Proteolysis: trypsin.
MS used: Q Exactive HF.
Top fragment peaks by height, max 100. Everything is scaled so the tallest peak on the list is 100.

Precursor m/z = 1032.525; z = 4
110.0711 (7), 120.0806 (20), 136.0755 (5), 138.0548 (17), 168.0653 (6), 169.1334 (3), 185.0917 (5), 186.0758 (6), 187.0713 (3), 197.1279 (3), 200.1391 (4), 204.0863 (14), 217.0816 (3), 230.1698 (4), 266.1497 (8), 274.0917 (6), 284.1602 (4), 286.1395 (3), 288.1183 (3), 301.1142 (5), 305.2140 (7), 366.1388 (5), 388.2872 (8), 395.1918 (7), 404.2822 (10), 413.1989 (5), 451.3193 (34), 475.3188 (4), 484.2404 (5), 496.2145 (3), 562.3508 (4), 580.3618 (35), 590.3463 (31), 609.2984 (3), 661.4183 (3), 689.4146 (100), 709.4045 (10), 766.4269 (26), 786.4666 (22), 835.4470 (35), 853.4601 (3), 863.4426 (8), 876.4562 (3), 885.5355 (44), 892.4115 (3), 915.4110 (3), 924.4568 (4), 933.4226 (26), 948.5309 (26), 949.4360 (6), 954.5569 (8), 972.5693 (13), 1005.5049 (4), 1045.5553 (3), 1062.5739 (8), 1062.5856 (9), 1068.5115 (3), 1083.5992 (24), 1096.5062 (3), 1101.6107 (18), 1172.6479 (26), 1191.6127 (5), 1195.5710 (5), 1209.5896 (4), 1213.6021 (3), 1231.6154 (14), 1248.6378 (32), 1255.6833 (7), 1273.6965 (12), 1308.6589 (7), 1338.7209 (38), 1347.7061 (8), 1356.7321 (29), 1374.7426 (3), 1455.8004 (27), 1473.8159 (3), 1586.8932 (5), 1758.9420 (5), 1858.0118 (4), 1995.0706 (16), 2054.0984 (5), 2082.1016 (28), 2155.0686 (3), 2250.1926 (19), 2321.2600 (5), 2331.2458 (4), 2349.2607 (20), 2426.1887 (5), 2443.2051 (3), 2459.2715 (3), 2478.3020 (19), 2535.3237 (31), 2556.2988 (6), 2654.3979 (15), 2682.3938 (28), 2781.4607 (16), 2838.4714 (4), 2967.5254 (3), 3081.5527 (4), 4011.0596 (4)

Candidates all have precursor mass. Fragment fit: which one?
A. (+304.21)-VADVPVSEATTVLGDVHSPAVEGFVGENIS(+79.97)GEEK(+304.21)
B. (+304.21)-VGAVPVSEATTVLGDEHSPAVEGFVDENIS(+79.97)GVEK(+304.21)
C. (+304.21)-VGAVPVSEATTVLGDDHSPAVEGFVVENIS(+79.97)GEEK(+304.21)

(+304.21)-VADVPVSEATTVLGDVHSPAVEGFVGENIS(+79.97)GEEK(+304.21), listed as A.

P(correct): 0.99
Explained peaks: 110.0711: immonium H, 120.0806: immonium F, 169.1334: int. VP-CO, 185.0917: int. SP, 187.0713: int. AD, 197.1279: int. VP, 217.0816: int. SE, 266.1497: int. PVS-H2O, 284.1602: int. PVS, 286.1395: int. ADV, 288.1183: int. SEA, 301.1142: int. GEN, 305.2140: cleaved tag, 404.2822: b1, 451.3193: y1, 475.3188: b2, 484.2404: int. PVSEA, 562.3508: a3, 580.3618: y2, 590.3463: b3, 661.4183: a4, 689.4146: b4, 709.4045: y3, 766.4269: y4, 786.4666: b5, 835.4470: y5-H3PO4, 885.5355: b6, 915.4110: y5-H2O, 933.4226: y5, 948.5309: y6-H3PO4, 954.5569: b7-H2O, 972.5693: b7, 1062.5739: y7-H3PO4, 1083.5992: b8-H2O, 1101.6107: b8, 1172.6479: b9, 1191.6127: y8-H3PO4, 1248.6378: y9-H3PO4, 1255.6833: b10-H2O, 1273.6965: b10, 1347.7061: y10-H3PO4, 1356.7321: b11-H2O, 1374.7426: b11, 1455.8004: b12-H2O, 1473.8159: b12, 1586.8932: b13, 1758.9420: b15, 1858.0118: b16, 1995.0706: b17, 2054.0984: a18, 2082.1016: b18, 2250.1926: b20, 2321.2600: a21, 2331.2458: b21-H2O, 2349.2607: b21, 2443.2051: y21-H3PO4, 2478.3020: b22, 2535.3237: b23, 2556.2988: y22-H3PO4, 2654.3979: a24, 2682.3938: b24, 2781.4607: b25, 2838.4714: b26, 2967.5254: b27, 3081.5527: b28